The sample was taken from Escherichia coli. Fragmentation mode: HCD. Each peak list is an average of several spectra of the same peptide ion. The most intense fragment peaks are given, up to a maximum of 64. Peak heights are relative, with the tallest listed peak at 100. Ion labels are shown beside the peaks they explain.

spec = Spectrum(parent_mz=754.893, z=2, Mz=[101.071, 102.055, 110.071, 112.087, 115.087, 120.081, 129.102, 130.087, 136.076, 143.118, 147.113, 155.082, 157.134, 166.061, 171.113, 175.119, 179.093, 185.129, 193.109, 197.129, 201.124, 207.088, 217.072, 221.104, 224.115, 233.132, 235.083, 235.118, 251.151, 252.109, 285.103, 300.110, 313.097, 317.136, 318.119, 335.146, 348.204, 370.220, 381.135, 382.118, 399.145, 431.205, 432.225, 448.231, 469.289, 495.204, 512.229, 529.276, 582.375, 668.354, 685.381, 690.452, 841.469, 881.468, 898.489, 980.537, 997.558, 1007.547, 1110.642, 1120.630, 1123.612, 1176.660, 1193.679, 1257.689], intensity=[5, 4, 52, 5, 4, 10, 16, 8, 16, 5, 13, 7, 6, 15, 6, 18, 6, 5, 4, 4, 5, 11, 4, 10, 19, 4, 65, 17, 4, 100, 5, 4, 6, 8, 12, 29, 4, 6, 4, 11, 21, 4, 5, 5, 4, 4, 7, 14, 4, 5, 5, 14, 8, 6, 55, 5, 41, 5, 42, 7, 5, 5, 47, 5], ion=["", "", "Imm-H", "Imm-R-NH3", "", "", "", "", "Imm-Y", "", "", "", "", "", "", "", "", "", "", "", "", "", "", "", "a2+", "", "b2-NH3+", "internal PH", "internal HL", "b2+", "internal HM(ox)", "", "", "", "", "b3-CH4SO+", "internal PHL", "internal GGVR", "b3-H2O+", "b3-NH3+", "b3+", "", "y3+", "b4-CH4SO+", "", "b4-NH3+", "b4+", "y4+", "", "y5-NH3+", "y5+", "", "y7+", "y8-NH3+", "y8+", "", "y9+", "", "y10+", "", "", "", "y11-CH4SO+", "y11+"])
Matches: {"NHM(ox)LVGGVRPHLY": "very high"}
Mods: oxidation on M3
Theoretical neutral mass: 1507.7718 Da
Matched intensity: 70%
Organism: Escherichia coli